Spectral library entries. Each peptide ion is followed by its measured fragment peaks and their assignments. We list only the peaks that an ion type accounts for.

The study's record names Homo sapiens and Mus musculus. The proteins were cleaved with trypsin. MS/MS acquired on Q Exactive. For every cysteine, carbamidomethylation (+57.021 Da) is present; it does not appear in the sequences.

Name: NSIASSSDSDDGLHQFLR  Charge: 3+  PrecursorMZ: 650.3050
mz[202.083]=999 = b2
mz[174.088]=901 = a2
mz[700.390]=851 = y5
mz[315.166]=787 = b3
mz[175.119]=771 = y1
mz[818.375]=716 = y15^2 M+1
mz[870.495]=657 = y7
mz[563.330]=642 = y4
mz[782.353]=613 = y14^2
mz[297.156]=611 = b3-H2O
mz[157.061]=554 = int. SS-H2O
mz[435.272]=545 = y3
mz[817.874]=533 = y15^2
mz[738.839]=435 = y13^2
mz[184.072]=427 = b2-H2O
mz[695.824]=390 = y12^2 M+1
mz[985.526]=348 = y8
mz[110.072]=340 = imm H
mz[695.322]=337 = y12^2
mz[120.081]=331 = imm F
mz[594.298]=290 = y10^2
mz[1187.584]=287 = y10
mz[288.204]=254 = y2
mz[175.071]=219 = int. SS
mz[1100.549]=211 = y9
Est. probability: 99%

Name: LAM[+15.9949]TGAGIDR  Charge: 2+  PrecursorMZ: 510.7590
mz[689.357]=999 = y7
mz[588.309]=884 = y6
mz[175.119]=802 = y1
mz[157.133]=552 = a2
mz[460.249]=377 = y4
mz[185.128]=345 = b2
mz[772.391]=319 = y8-CH4SO
mz[409.693]=307 = y8-H2O^2
mz[836.391]=264 = y8
mz[531.290]=233 = y5
mz[843.427]=170 = y9-CH4SO
mz[158.092]=168 = y1-NH3
mz[445.213]=141 = y9-H2O^2
Est. probability: 99%

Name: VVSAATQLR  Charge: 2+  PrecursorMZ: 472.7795
mz[746.414]=999 = y7
mz[171.149]=739 = a2
mz[175.118]=331 = y1
mz[199.143]=234 = b2
mz[588.348]=178 = y5
mz[230.114]=96 = int. SAA
mz[659.377]=88 = y6
mz[158.092]=83 = y1-NH3
mz[517.306]=82 = y4
mz[101.071]=76 = imm Q
mz[845.469]=69 = y8
Est. probability: 99%

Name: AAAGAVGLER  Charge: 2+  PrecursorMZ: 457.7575
mz[644.373]=999 = y6
mz[200.104]=996 = int. AAG
mz[573.336]=865 = y5
mz[143.082]=410 = b2
mz[271.140]=406 = b4
mz[214.119]=285 = b3
mz[285.156]=273 = int. GAVG
mz[115.087]=258 = a2
mz[243.146]=254 = a4
mz[342.178]=180 = b5
mz[498.269]=163 = b7
mz[314.183]=123 = a5
Est. probability: 95%

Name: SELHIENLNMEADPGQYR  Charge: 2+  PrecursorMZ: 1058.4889
mz[620.313]=999 = y5
mz[467.224]=253 = b4
mz[110.071]=209 = imm H
mz[580.307]=160 = b5
mz[439.229]=128 = a4
mz[1536.659]=102 = y13
mz[936.472]=93 = b8
mz[1496.660]=90 = b13
mz[175.119]=87 = y1
mz[251.150]=75 = int. LH
mz[709.346]=38 = b6
mz[1650.732]=36 = b15
mz[893.909]=34 = y15^2
mz[223.155]=33 = int. LH-CO
mz[552.309]=29 = a5
mz[806.379]=29 = y7
mz[1049.984]=26 = parent-NH3^2
mz[735.342]=25 = y6
mz[364.233]=25 = int. LHI
mz[1310.614]=24 = b11
mz[823.384]=23 = b7
mz[603.289]=23 = y5-NH3
Est. probability: 99%

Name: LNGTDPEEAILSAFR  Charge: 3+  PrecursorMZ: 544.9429
mz[593.337]=999 = y5
mz[480.253]=921 = y4
mz[120.080]=544 = imm F
mz[175.118]=360 = y1
mz[706.422]=270 = y6
mz[393.223]=174 = y3
mz[777.461]=172 = y7
mz[201.122]=155 = int. LS
mz[927.393]=138 = b9
mz[356.144]=130 = int. PEE
mz[305.159]=121 = y2-NH3
mz[173.127]=120 = int. LS-CO
mz[910.383]=116 = b9-NH3
mz[183.111]=115 = int. LS-H2O
mz[227.100]=105 = int. PE
mz[727.326]=98 = b7
mz[501.229]=93 = b5
mz[427.180]=63 = int. PEEA
mz[322.186]=56 = y2
mz[856.365]=54 = b8
mz[483.216]=53 = b5-H2O
Est. probability: 99%